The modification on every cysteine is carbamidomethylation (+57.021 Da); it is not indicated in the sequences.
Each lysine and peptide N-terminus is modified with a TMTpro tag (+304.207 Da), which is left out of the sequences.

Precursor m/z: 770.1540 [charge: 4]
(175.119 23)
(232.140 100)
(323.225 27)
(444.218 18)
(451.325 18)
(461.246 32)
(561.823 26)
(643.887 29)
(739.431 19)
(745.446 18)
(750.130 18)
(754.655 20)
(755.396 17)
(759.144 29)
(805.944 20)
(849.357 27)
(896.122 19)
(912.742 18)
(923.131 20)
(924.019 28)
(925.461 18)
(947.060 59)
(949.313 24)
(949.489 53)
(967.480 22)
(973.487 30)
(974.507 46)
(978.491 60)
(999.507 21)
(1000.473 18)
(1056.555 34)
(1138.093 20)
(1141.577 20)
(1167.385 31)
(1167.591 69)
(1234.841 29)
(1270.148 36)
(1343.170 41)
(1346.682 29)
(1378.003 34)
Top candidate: SFSMQDLTLIRDEDALPLQRPDGR (highly likely)
Elemental formula: C126[13C]7H218N36[15N]2O43S
Monoisotopic mass: 3076.5936 Da
Precursor error: -2.2 ppm
Backbone bonds with an ion: 7 of 23
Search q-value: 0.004
Order taken from the database: S3-D6, L7-D14, A15-R20, P21-D22
Assigned peaks: 175.119 = y1, 232.140 = y2, 444.218 = y4, 461.246 = y8-NH3++, 561.823 = y10++, 896.122 = y23+++, 949.489 = b22+++, 974.507 = y17-NH3++, 978.491 = b14++, 1000.473 = b6, 1270.148 = y22++

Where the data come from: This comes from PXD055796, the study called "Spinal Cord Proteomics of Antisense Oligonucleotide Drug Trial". Sample origin: Homo sapiens. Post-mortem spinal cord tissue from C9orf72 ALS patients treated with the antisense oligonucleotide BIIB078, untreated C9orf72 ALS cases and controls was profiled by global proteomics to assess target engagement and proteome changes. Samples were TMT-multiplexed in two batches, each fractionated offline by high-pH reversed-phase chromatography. Protease for the digest: trypsin. Fragment spectra were generated by HCD and measured on Orbitrap Astral.